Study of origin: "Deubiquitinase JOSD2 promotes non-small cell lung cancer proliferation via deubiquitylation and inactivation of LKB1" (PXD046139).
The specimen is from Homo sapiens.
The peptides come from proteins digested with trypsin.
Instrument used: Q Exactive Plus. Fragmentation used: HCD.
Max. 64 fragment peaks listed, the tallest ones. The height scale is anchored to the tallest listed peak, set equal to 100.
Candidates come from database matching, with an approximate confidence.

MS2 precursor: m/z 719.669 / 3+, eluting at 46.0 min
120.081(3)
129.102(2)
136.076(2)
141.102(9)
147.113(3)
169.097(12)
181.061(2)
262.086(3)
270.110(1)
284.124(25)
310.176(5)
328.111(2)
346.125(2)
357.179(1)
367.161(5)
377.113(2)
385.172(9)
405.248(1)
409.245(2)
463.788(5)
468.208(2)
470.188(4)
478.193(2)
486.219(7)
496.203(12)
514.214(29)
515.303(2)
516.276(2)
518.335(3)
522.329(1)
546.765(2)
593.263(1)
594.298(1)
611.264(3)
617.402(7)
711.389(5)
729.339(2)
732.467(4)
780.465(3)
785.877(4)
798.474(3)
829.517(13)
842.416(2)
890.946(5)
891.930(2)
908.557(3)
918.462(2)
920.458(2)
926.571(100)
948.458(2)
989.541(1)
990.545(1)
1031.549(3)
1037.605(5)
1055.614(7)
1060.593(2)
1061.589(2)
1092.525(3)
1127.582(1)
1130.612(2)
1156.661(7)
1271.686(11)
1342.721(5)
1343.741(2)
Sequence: NM[Oxidation]DPLNDN[Deamidated]VATLLHQSSDR, probability 35%; NM[Oxidation]DPLN[Deamidated]DNVATLLHQSSDR, probability 35%; something unlisted, probability 30%
Marked peaks, taking the likeliest candidate:
120.081(3) [?]
129.102(2) [?]
136.076(2) [?]
141.102(9) [?]
147.113(3) [?]
169.097(12) [?]
181.061(2) [?]
262.086(3) [b2+]
270.110(1) [?]
284.124(25) [?]
310.176(5) [?]
328.111(2) [?]
346.125(2) [?]
357.179(1) [?]
367.161(5) [?]
377.113(2) [b3+]
385.172(9) [?]
405.248(1) [?]
409.245(2) [?]
463.788(5) [?]
468.208(2) [?]
470.188(4) [?]
478.193(2) [?]
486.219(7) [?]
496.203(12) [?]
514.214(29) [?]
515.303(2) [?]
516.276(2) [?]
518.335(3) [?]
522.329(1) [?]
546.765(2) [?]
593.263(1) [?]
594.298(1) [y16+++]
611.264(3) [?]
617.402(7) [?]
711.389(5) [?]
729.339(2) [?]
732.467(4) [?]
780.465(3) [?]
785.877(4) [y14++]
798.474(3) [?]
829.517(13) [?]
842.416(2) [y7+]
890.946(5) [y16++]
891.930(2) [?]
908.557(3) [?]
918.462(2) [?]
920.458(2) [?]
926.571(100) [?]
948.458(2) [y17++]
989.541(1) [?]
990.545(1) [?]
1031.549(3) [?]
1037.605(5) [?]
1055.614(7) [?]
1060.593(2) [?]
1061.589(2) [?]
1092.525(3) [?]
1127.582(1) [y10+]
1130.612(2) [?]
1156.661(7) [?]
1271.686(11) [?]
1342.721(5) [?]
1343.741(2) [?]